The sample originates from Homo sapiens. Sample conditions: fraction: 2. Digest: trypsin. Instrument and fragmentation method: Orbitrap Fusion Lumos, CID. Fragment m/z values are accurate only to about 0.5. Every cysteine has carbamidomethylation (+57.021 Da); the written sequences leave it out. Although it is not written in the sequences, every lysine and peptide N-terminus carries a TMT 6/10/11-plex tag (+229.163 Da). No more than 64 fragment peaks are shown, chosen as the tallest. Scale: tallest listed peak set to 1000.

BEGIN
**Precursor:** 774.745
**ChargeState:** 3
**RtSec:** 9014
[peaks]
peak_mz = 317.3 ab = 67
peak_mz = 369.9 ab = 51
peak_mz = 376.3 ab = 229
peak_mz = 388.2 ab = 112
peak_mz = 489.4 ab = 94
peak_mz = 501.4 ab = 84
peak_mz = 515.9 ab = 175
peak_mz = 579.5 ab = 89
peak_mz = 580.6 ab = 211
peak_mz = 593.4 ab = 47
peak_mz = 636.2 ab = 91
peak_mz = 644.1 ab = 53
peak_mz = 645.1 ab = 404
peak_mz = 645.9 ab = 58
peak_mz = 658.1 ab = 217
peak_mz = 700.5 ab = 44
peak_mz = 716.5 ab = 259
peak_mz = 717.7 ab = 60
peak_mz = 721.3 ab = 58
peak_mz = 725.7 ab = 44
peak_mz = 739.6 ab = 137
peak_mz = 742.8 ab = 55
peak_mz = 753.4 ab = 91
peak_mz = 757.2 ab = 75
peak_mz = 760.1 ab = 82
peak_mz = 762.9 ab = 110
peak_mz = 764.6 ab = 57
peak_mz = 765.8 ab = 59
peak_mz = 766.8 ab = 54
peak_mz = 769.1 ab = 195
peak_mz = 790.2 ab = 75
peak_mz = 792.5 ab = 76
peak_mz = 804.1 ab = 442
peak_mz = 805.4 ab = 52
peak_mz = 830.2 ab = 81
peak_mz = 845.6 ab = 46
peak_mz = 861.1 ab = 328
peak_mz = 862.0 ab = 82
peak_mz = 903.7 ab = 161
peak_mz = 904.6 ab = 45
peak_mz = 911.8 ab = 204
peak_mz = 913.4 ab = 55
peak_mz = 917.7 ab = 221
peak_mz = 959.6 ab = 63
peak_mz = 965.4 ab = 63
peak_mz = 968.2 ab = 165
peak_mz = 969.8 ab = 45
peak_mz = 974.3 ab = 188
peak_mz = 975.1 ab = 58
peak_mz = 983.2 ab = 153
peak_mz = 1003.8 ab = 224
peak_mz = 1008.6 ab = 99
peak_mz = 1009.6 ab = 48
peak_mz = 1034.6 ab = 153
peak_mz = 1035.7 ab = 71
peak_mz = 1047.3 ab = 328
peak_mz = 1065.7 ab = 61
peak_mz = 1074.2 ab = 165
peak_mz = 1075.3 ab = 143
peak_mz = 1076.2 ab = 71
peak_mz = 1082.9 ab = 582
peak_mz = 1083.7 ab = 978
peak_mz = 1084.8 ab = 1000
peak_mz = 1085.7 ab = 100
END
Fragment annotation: {"y1+ +K": 376.3, "y2+ +L": 489.4, "y4+ +NL": 716.5, "y5+ +E": 845.6, "y6+ +Y": 1008.6, "y7++ +E[Cation:Na]": 580.6, "y8++ +E": 645.1, "y11++ +QLE": 830.2, "y12++ +Y": 911.8, "y13++ +I": 968.2, "y14++ +A": 1003.8, "b1+ +S": 317.3, "b2+ +A": 388.2, "b3+ +I": 501.4, "b5+ +YQ": 792.5, "b7+ +LE": 1034.6, "b9++ +EE[Cation:Na]": 658.1, "b10++ +Y": 739.6, "b11++ +E": 804.1, "b12++ +N": 861.1, "b13++ +L": 917.7, "b14++ +L": 974.3, "precursor-H2O+++": 769.1, "y4+ 13C": 717.7, "y6+ 13C": 1009.6, "b7+ 13C": 1035.7}
Best match: SAIYQLEEEYENLLK with a sodium ion in place of a proton (+21.982 Da); the site is not settled
Estimated confidence: 90%
Precursor neutral mass: 2321.213 Da